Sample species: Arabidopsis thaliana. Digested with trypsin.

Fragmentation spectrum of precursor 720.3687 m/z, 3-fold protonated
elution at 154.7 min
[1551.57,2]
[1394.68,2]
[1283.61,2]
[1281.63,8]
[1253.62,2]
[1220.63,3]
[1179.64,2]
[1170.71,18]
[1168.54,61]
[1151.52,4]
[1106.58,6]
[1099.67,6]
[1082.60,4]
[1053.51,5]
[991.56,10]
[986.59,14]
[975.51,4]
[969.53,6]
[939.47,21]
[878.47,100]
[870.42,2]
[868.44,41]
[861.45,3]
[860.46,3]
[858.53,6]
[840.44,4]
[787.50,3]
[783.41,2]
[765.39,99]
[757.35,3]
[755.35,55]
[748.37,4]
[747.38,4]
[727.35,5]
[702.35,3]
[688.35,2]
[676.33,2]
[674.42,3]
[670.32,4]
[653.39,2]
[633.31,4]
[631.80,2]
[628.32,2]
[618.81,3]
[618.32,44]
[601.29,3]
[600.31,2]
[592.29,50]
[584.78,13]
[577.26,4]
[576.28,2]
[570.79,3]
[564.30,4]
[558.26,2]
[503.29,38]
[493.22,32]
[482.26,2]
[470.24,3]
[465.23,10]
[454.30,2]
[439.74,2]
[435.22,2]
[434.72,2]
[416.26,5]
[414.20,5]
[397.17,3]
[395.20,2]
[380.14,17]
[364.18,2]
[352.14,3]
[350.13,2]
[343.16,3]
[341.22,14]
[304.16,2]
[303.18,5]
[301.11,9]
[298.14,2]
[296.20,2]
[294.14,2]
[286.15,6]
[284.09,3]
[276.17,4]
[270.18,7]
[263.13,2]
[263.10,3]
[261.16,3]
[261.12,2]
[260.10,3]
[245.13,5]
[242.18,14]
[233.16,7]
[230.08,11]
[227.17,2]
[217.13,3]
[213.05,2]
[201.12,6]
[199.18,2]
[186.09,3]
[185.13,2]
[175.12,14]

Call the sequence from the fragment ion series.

The precursor ion (m/z 720.3687, charge 3+) has a neutral mass of 2158.084 Da.

y fragments, read from the C-terminus, starting with one water and one proton (19.018):
y1 175.12: +156.10 = R
y2 303.18: +128.06 = Q
y3 416.26: +113.08 = L/I
y4 503.29: +87.03 = S
y5 618.32: +115.03 = D
y6 765.39: +147.07 = F
y7 878.47: +113.08 = L/I
y8 991.56: +113.09 = L/I
y9 1106.58: +115.02 = D
y10 1220.63: +114.05 = N
From the last y ion to the whole peptide (MH+): 938.46 = a gap of unknown composition

Reading the b ions from the N-terminus, with a proton (1.007) as the start:
b(n) 380.14: +379.13 = a gap of unknown composition
b(n) 493.22: +113.08 = L/I
b(n) 592.29: +99.07 = V
b(n) 755.35: +163.06 = Y
b(n) 868.44: +113.09 = L/I
b(n) 939.47: +71.03 = A
b(n) 1053.51: +114.04 = N
b(n) 1168.54: +115.03 = D
b(n) 1281.63: +113.09 = L/I

These singly charged ions give only part of the sequence: [379.13]LVYLANDLLFDSLQR. Read L as L or I.

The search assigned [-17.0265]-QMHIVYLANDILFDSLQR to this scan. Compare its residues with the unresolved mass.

[-17.0265]-QMH weighs 379.131, for the gap of 379.13.
Peptide mass: 2158.088 Da (calculated).

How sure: 99%
Fragment assignments: y1 = 175.12; internal LA = 185.13; internal AN = 186.09; internal IL-28 = 199.18; internal SL = 201.12; internal IL = 227.17; internal ND = 230.08; internal LF-28 = 233.16; internal LF = 261.16; internal FD = 263.10; y2-17 = 286.15; internal AND = 301.11; y2 = 303.18; internal NDI = 343.16; internal FDS = 350.13; a3 = 352.14; b3 = 380.14; internal LAND = 414.20; y3 = 416.26; b7(2+) = 434.72; b7(2+)+i = 435.22; y7(2+) = 439.74; a4 = 465.23; b8(2+) = 470.24; b4 = 493.22; y4 = 503.29; a5 = 564.30; b10(2+) = 584.78; b5 = 592.29; y5-18 = 600.31; y5-17 = 601.29; y5 = 618.32; a6 = 727.35; y6-18 = 747.38; y6-17 = 748.37; b6 = 755.35; y6 = 765.39; a7 = 840.44; y7-18 = 860.46; y7-17 = 861.45; b7 = 868.44; y7 = 878.47; b8 = 939.47; y8 = 991.56; b9 = 1053.51; y9 = 1106.58; b10-17 = 1151.52; b10 = 1168.54; y10 = 1220.63; b11 = 1281.63